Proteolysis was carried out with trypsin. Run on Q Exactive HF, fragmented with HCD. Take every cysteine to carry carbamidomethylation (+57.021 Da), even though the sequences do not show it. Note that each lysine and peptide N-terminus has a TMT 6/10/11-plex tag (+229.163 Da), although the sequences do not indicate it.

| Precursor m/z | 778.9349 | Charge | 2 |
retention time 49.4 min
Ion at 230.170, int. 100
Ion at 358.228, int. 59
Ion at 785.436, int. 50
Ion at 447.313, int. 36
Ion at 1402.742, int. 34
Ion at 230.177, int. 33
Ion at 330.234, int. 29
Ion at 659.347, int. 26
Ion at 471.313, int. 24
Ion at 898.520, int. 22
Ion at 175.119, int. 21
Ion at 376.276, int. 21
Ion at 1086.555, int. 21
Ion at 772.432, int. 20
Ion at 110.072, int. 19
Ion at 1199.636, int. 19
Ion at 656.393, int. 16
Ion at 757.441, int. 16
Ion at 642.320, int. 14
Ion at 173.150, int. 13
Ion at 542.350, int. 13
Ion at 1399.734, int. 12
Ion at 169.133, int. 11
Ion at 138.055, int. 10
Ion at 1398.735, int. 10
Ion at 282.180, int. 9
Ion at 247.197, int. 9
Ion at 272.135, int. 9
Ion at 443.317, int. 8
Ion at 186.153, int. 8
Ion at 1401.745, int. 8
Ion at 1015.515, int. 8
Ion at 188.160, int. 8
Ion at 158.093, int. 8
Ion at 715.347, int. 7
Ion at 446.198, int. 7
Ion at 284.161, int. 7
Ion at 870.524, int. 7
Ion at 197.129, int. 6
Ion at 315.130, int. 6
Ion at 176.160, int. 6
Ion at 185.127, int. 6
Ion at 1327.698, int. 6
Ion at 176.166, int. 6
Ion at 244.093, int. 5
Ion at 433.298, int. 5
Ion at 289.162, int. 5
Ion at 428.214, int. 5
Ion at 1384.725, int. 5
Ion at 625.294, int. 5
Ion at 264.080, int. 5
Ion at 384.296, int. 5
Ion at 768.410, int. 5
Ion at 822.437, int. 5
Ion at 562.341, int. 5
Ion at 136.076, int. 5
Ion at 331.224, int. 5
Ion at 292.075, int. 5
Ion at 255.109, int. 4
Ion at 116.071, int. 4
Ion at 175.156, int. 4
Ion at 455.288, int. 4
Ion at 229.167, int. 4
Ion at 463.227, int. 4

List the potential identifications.
QIANEIPVSSNR, 0.99

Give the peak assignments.
158.093 (y1-NH3) | 169.133 (int. PV-CO) | 175.119 (y1) | 185.127 (int. IA) | 197.129 (int. PV) | 230.170 (cleaved tag) | 244.093 (int. NE) | 272.135 (y2-NH3) | 284.161 (int. PVS) | 289.162 (y2) | 315.130 (int. ANE) | 330.234 (a1) | 358.228 (b1) | 428.214 (int. IANE) | 443.317 (a2) | 446.198 (y4-NH3) | 463.227 (y4) | 471.313 (b2) | 542.350 (b3) | 642.320 (y6-NH3) | 656.393 (b4) | 659.347 (y6) | 757.441 (a5) | 768.410 (b5-NH3) | 772.432 (y7) | 785.436 (b5) | 870.524 (a6) | 898.520 (b6) | 1015.515 (y9) | 1086.555 (y10) | 1199.636 (y11)